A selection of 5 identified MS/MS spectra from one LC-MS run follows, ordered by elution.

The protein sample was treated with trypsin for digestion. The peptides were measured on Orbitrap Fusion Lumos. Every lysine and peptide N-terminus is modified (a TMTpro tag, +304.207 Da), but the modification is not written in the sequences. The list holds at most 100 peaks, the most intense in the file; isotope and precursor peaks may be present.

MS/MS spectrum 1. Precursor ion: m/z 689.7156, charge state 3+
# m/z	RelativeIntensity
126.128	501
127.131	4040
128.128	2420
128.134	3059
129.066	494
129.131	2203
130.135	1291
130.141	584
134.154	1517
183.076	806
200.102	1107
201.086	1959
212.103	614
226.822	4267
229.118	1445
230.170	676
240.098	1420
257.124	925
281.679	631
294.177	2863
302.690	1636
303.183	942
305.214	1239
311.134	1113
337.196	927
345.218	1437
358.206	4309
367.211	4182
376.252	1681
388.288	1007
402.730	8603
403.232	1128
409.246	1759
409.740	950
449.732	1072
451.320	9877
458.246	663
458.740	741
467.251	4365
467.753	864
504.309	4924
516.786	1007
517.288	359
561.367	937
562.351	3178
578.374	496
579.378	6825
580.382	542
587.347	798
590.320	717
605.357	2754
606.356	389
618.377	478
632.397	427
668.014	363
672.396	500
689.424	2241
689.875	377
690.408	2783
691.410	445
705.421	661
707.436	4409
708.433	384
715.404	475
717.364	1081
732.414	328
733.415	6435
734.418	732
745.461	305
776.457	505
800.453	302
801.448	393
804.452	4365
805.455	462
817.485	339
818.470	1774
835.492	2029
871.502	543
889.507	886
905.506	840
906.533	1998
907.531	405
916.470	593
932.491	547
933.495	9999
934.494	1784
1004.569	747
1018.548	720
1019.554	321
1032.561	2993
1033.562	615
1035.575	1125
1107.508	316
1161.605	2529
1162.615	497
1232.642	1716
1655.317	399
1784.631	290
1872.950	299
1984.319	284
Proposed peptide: AQTQAEVEAQQQK
Certainty: confident
Close rivals: nothing close
Peaks accounted for:
* 126.128 = tag reporter
* 127.131 = tag reporter
* 128.128 = tag reporter
* 128.134 = tag reporter
* 129.131 = tag reporter
* 130.135 = tag reporter
* 130.141 = tag reporter
* 134.154 = tag reporter
* 183.076 = internal AE-H2O
* 200.102 = internal QA
* 201.086 = internal AE
* 229.118 = internal EV
* 257.124 = internal QQ
* 281.679 = y2-NH3++
* 305.214 = whole tag
* 376.252 = b1
* 409.740 = y4-NH3++
* 451.320 = y1
* 504.309 = b2
* 561.367 = y2-H2O
* 562.351 = y2-NH3
* 579.378 = y2
* 580.382 = y2 isotope
* 587.347 = b3-H2O
* 605.357 = b3
* 606.356 = b3 isotope
* 689.424 = y3-H2O
* 705.421 = a4
* 707.436 = y3
* 708.433 = y3 isotope
* 715.404 = b4-H2O
* 733.415 = b4
* 734.418 = b4 isotope
* 776.457 = a5
* 804.452 = b5
* 805.455 = b5 isotope
* 817.485 = y4-H2O
* 818.470 = y4-NH3
* 835.492 = y4
* 889.507 = y5-NH3
* 905.506 = a6
* 906.533 = y5
* 907.531 = y5 isotope
* 916.470 = b6-NH3
* 933.495 = b6
* 934.494 = b6 isotope
* 1004.569 = a7
* 1018.548 = y6-NH3
* 1019.554 = y6-NH3 isotope
* 1032.561 = b7
* 1033.562 = b7 isotope
* 1035.575 = y6
* 1161.605 = b8
* 1162.615 = b8 isotope
* 1232.642 = b9

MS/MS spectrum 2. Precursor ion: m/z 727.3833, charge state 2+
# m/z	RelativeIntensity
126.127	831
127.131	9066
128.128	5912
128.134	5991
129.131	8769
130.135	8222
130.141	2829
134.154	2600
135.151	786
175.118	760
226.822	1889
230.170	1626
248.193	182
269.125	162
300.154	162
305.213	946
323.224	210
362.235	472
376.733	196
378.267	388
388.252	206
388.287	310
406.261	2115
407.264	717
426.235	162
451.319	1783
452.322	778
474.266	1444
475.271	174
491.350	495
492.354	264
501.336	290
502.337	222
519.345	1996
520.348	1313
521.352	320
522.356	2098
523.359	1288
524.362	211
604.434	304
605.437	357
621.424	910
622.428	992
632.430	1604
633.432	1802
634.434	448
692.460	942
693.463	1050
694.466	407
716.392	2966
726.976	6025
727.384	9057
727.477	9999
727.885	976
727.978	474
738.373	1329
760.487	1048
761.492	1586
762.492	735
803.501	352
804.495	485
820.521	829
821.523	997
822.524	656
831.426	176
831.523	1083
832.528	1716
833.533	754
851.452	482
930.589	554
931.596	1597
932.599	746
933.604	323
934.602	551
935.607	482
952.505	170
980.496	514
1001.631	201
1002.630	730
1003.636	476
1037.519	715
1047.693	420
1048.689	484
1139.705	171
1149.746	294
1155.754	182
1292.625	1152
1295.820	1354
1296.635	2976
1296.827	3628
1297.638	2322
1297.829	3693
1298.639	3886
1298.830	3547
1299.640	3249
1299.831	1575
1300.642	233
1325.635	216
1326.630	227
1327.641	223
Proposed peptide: GNFDLEGLER
Certainty: fairly confident
Close rivals: nothing close
Peaks accounted for:
* 126.127 = tag reporter
* 127.131 = tag reporter
* 128.128 = tag reporter
* 128.134 = tag reporter
* 129.131 = tag reporter
* 130.135 = tag reporter
* 130.141 = tag reporter
* 134.154 = tag reporter
* 135.151 = tag reporter
* 175.118 = y1
* 305.213 = whole tag
* 362.235 = b1
* 474.266 = y4
* 475.271 = y4 isotope
* 716.392 = y6
* 727.384 = precursor++
* 727.885 = precursor++ isotope
* 738.373 = b4
* 831.426 = y7
* 851.452 = b5
* 952.505 = a6
* 980.496 = b6
* 1037.519 = b7
Apparently also in the isolation window: TLIQAVAK/2 at m/z 726.48, with y1 451.319, b2 519.345, y2 522.356, y3 621.424, b3 632.430, y4 692.460, b4 760.487, y5 820.521, b5 831.523, b6 930.589, y6 933.604, b7 1001.631

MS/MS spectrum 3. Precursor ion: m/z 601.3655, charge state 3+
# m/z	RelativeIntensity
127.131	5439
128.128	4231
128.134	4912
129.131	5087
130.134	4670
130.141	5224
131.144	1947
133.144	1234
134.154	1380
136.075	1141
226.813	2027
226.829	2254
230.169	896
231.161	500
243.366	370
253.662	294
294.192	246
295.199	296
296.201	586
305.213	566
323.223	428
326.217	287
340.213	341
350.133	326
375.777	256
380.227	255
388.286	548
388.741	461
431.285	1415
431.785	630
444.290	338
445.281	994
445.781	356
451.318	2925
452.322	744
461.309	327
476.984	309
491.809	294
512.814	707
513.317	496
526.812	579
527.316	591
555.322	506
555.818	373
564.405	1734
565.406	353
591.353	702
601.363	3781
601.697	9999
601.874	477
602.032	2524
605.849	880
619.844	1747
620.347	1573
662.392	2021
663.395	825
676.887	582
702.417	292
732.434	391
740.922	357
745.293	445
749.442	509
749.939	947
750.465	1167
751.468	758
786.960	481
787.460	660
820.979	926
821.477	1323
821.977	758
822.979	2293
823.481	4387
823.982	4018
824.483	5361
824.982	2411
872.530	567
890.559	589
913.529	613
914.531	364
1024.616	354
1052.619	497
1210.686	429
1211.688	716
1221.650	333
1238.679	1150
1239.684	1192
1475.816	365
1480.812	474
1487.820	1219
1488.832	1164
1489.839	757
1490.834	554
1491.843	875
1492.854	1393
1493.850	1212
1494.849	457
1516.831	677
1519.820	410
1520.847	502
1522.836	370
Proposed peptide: RFAPLYGELK
Certainty: confident
Close rivals: nothing close
Peaks accounted for:
* 127.131 = tag reporter
* 128.128 = tag reporter
* 128.134 = tag reporter
* 129.131 = tag reporter
* 130.134 = tag reporter
* 130.141 = tag reporter
* 131.144 = tag reporter
* 133.144 = tag reporter
* 134.154 = tag reporter
* 136.075 = imm. Y
* 231.161 = b1++
* 305.213 = whole tag
* 340.213 = b3++
* 350.133 = internal YGE
* 380.227 = b4-NH3++
* 388.741 = b4++
* 445.281 = b5++
* 445.781 = b5++ isotope
* 451.318 = y1
* 452.322 = y1 isotope
* 461.309 = b1
* 526.812 = b6++
* 527.316 = b6++ isotope
* 555.322 = b7++
* 555.818 = b7++ isotope
* 564.405 = y2
* 565.406 = y2 isotope
* 591.353 = b2-NH3
* 601.363 = precursor+++
* 619.844 = b8++
* 620.347 = b8++ isotope
* 662.392 = b3-NH3
* 663.395 = b3-NH3 isotope
* 750.465 = y4
* 751.468 = y4 isotope
* 872.530 = b5-NH3
* 913.529 = y5
* 914.531 = y5 isotope
* 1024.616 = a6
* 1052.619 = b6
* 1210.686 = a8
* 1221.650 = b8-NH3
* 1238.679 = b8
* 1239.684 = b8 isotope

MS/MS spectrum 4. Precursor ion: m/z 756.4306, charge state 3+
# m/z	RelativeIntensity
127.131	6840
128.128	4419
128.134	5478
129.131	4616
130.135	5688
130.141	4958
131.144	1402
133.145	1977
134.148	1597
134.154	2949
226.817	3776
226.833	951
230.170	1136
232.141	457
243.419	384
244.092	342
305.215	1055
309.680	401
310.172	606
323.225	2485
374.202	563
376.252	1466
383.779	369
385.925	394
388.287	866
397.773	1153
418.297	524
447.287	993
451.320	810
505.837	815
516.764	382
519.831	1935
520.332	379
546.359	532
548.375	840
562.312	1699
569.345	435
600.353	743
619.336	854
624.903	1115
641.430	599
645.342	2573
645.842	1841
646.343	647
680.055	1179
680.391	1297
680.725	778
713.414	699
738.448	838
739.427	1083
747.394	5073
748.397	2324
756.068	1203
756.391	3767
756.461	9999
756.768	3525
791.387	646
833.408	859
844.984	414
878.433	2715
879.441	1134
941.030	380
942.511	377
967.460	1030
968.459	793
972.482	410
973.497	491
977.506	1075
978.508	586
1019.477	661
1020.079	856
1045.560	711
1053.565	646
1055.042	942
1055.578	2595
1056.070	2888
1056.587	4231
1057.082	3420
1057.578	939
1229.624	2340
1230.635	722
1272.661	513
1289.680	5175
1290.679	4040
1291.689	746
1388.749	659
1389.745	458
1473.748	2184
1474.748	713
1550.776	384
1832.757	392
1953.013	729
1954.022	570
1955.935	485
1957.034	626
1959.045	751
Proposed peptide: GKPFPLWTSEQGVGR
Certainty: fairly confident
Close rivals: nothing close
Peaks accounted for:
* 127.131 = tag reporter
* 128.128 = tag reporter
* 128.134 = tag reporter
* 129.131 = tag reporter
* 130.135 = tag reporter
* 130.141 = tag reporter
* 131.144 = tag reporter
* 133.145 = tag reporter
* 134.148 = tag reporter
* 134.154 = tag reporter
* 232.141 = y2
* 305.215 = whole tag
* 397.773 = b2++
* 519.831 = b4++
* 520.332 = b4++ isotope
* 624.903 = b6++
* 645.342 = y6
* 646.343 = y6 isotope
* 833.408 = y8
* 1019.477 = y9
* 1229.624 = y11
* 1230.635 = y11 isotope
* 1473.748 = y13
* 1474.748 = y13 isotope

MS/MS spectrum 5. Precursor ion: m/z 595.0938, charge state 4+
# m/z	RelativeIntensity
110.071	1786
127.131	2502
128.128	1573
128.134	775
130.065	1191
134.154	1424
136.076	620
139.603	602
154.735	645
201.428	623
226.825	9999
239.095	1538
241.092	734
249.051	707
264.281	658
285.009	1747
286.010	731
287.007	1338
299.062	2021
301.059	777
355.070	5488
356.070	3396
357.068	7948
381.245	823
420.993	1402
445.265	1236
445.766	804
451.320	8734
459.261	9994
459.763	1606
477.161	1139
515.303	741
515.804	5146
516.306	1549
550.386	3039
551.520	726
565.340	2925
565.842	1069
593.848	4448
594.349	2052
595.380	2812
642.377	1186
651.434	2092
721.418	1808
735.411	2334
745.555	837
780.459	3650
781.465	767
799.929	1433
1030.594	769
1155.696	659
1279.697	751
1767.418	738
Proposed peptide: TVAGFHLVGPWEQTVK
Certainty: confident
Close rivals: nothing close
Peaks accounted for:
* 110.071 = imm. H
* 127.131 = tag reporter
* 128.128 = tag reporter
* 128.134 = tag reporter
* 134.154 = tag reporter
* 381.245 = y4-H2O++
* 451.320 = y1
* 459.261 = b6++
* 459.763 = b6++ isotope
* 515.804 = b7++
* 516.306 = b7++ isotope
* 550.386 = y2
* 565.340 = b8++
* 565.842 = b8++ isotope
* 642.377 = b10++
* 651.434 = y3
* 735.411 = b11++
* 780.459 = b5
* 781.465 = b5 isotope
* 799.929 = b12++
* 1030.594 = b7